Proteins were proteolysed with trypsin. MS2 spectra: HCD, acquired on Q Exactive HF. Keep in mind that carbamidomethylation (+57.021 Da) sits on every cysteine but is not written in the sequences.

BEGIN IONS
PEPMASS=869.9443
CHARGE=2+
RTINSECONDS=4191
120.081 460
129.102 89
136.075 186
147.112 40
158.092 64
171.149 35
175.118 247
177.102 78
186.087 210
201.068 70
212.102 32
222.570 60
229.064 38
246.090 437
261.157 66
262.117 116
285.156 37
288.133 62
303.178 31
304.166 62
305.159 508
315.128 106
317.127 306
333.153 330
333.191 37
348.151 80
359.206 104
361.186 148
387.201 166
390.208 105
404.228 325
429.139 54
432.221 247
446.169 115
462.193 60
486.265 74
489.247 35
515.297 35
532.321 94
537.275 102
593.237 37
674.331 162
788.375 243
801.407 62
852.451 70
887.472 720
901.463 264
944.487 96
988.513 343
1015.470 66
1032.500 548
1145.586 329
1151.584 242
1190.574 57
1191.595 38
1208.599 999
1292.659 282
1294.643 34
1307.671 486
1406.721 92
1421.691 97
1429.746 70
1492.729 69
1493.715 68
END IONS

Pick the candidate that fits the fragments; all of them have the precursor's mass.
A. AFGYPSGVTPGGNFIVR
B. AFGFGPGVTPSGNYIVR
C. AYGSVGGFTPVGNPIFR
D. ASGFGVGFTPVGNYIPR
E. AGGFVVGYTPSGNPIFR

Candidate E. b and y ions that find a matching peak: 1 for A, 1 for B, 2 for C, 2 for D and 11 for E.

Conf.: 0.99
Ions assigned: F immonium at 120.081 | Y immonium at 136.075 | a3 at 158.092 | y1 at 175.118 | b3 at 186.087 | int(NP) at 212.102 | int(IF) at 261.157 | int(GGF) at 262.117 | int(GFV) at 304.166 | y2-17 at 305.159 | b4 at 333.153 | int(GGFV) at 361.186 | a5 at 404.228 | b5 at 432.221 | y4-17 at 515.297 | y4 at 532.321 | y8 at 887.472 | y9 at 988.513 | y10 at 1151.584 | y11-18 at 1190.574 | y11 at 1208.599 | y12 at 1307.671 | y13 at 1406.721